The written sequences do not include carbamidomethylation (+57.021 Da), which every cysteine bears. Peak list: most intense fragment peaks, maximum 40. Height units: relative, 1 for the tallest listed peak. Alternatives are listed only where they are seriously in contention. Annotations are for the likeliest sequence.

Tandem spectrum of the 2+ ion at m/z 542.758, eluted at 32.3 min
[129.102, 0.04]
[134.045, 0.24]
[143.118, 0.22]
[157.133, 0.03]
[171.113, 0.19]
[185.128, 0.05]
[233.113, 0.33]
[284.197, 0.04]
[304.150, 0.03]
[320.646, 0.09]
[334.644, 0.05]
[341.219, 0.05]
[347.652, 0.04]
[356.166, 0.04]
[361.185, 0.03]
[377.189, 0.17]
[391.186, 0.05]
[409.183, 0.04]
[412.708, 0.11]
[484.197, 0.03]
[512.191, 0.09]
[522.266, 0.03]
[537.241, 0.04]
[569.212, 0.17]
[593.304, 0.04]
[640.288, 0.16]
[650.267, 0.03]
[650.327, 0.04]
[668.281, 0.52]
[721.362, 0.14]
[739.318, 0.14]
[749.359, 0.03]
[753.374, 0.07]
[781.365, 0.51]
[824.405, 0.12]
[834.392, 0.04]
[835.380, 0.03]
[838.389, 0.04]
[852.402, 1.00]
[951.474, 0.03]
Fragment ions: {"852.402": "b8+", "668.281": "b6+", "781.365": "b7+", "233.113": "y2+", "134.045": "y1+", "143.118": "int AV-CO", "171.113": "int AV", "569.212": "b5+", "640.288": "a6+", "824.405": "a8+", "512.191": "b4+", "753.374": "a7+", "391.186": "b7++", "185.128": "int IA", "334.644": "b6++", "341.219": "int GVIA", "834.392": "b8-H2O+", "409.183": "int DHGV", "284.197": "int VIA", "484.197": "a4+", "951.474": "b9+", "157.133": "int IA-CO", "304.150": "y3+", "835.380": "b8-NH3+", "650.267": "b6-H2O+"}
Possible identities:
- MQDHGVIAVD 99%
Mods: none; Chemical formula: C45H73N13O16S; Calculated monoisotopic mass: 1083.5019 Da; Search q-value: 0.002

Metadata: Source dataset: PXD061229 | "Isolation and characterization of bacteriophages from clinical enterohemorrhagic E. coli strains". Experimental condition: organism: Escherichia phage; strain: phi346; material: CsCl-purified phage particles; shiga toxin gene: stx2a present. The digest was prepared with trypsin. Which instrument and fragmentation? Orbitrap Fusion Lumos and HCD.